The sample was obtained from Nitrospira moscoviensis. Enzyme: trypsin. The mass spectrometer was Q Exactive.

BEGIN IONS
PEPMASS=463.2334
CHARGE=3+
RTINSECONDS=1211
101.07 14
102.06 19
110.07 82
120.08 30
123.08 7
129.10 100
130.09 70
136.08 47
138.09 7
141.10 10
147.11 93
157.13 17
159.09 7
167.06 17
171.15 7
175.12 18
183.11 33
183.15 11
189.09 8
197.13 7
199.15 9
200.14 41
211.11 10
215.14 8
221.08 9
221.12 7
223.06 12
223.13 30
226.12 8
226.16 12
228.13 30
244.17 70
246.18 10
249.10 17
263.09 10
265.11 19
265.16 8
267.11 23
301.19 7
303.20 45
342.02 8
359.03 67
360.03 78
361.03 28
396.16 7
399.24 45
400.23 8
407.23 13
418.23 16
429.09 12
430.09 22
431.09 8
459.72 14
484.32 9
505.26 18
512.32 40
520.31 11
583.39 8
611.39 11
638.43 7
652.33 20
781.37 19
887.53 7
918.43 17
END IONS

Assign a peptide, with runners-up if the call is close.
INLEHEFSN[Deamidated]GVK
Match probability: 99%
Alternatives: none close

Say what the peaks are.
129.10: y1-H2O, 147.11: y1, 110.07: immonium H, 130.09: y1-NH3, 303.20: y3, 200.14: a2, 120.08: immonium F, 228.13: b2, 652.33: y6, 781.37: y7, 102.06: immonium E, 505.26: y5, 918.43: y8, 418.23: y4, 459.72: y8^2, 211.11: b2-NH3, 246.18: y2

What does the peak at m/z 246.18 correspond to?
m/z 246.18 corresponds to y2, i.e. the last 2 residues (VK), charge 1+.

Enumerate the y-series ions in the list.
y1, y2, y3, y4, y5, y6, y7 and y8.